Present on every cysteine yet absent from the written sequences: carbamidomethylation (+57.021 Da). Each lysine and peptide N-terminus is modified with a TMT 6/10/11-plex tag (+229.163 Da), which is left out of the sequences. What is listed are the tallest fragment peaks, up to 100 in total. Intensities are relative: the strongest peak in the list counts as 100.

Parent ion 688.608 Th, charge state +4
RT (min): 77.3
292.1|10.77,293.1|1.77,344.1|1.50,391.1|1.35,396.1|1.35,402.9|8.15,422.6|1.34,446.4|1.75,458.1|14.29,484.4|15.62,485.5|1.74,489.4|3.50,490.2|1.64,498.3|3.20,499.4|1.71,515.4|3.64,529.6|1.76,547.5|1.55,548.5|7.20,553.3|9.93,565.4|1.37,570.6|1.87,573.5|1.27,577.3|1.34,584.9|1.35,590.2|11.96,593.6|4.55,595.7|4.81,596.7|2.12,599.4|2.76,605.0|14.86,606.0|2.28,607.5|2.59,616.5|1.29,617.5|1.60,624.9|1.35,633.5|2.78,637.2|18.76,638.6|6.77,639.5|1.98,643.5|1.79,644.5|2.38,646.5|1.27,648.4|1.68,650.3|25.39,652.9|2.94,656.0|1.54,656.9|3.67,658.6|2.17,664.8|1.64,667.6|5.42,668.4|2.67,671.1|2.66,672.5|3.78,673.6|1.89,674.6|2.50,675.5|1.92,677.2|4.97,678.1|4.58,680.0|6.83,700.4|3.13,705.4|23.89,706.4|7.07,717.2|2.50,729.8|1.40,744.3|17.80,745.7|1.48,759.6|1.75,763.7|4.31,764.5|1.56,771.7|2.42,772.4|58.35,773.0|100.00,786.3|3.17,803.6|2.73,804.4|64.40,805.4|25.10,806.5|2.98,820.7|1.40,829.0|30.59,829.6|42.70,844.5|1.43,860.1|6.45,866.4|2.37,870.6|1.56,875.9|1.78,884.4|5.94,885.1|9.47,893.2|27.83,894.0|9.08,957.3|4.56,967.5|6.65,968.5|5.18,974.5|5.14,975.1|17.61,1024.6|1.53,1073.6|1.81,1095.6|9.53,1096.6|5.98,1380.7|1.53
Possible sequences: {"SGDSEVYQLGDVSQKTTWHR": "99%"}
Backbone bonds with an ion: 12 of 19
Organism: Homo sapiens
What each peak is: {"b6++": 402.9, "b7++": 484.4, "b3": 489.4, "y3": 498.3, "y12+++": 553.3, "y7++": 593.6, "y4": 599.4, "b9++": 605.0, "b10++": 633.5, "y8++": 637.2, "y14+++": 650.3, "y5": 700.4, "b5": 705.4, "b5 isotope": 706.4, "y10++": 744.3, "y11++": 772.4, "b6": 804.4, "b6 isotope": 805.4, "y12++": 829.0, "y13++": 893.2, "b7": 967.5, "b7 isotope": 968.5, "y14++": 974.5, "b8": 1095.6, "b8 isotope": 1096.6}

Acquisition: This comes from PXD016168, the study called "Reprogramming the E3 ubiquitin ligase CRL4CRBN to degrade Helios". Species: Homo sapiens. Sample conditions: run type: fraction series; strain: Jurkat; material: cells; health: T-cell acute lymphoblastic leukemia cell line; time: 4 hours; tmt channels: vehicle (DMSO) x3, ALV1 1 µM, ALV2 1 µM; fraction: 10. Digestion of the proteins employed trypsin. Spectra were recorded on Orbitrap Fusion Lumos using CID fragmentation. Fragments were measured at unit resolution, so match them within 0.5 m/z.